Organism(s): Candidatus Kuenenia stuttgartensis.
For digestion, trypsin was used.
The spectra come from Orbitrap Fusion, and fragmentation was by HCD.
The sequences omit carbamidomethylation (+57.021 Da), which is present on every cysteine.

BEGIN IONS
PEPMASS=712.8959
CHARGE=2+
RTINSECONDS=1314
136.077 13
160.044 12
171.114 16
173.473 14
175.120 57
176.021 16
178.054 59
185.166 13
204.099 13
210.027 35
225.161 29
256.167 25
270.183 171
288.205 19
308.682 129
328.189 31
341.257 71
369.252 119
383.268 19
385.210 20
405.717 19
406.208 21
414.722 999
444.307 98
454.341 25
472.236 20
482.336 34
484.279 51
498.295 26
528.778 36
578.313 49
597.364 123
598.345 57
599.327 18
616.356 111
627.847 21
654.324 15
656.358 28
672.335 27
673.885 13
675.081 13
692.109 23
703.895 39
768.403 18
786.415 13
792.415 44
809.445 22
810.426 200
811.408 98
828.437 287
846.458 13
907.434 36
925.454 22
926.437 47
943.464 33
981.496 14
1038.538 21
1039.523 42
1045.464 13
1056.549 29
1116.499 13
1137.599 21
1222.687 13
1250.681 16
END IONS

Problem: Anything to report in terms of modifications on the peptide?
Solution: No, none.

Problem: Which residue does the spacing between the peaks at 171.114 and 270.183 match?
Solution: Between the peaks lies a gap of 99.069, matching valine (V), for which the residue mass is 99.068.

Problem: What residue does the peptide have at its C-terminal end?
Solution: R, arginine.

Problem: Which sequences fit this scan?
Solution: LGVVIDPDGDRIR
Confidence: high

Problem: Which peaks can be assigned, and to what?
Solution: 175.120 -> y_1, 288.205 -> y_2, 444.307 -> y_3, 616.356 -> y_5, 828.437 -> y_7, 414.722 -> y_7++, 943.464 -> y_8, 472.236 -> y_8++, 1056.549 -> y_9, 528.778 -> y_9++, 578.313 -> y_10++, 627.847 -> y_11++, 656.358 -> y_12++, 171.114 -> b_2, 270.183 -> b_3, 369.252 -> b_4, 482.336 -> b_5, 597.364 -> b_6, 809.445 -> b_8, 981.496 -> b_10, 1137.599 -> b_11, 1250.681 -> b_12, 598.345 -> y_5-H2O, 599.327 -> y_5-NH3, 810.426 -> y_7-H2O, 811.408 -> y_7-NH3, 405.717 -> y_7-H2O++, 406.208 -> y_7-NH3++, 925.454 -> y_8-H2O, 926.437 -> y_8-NH3, 1038.538 -> y_9-H2O, 1039.523 -> y_9-NH3, 341.257 -> a_4, 454.341 -> a_5, 1222.687 -> a_12, 703.895 -> parent-H2O++, 256.167 -> internal GVV, 328.189 -> internal VID, 654.324 -> internal PDGDRI

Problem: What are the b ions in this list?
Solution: b2, b3, b4, b5, b6, b8, b10, b11 and b12.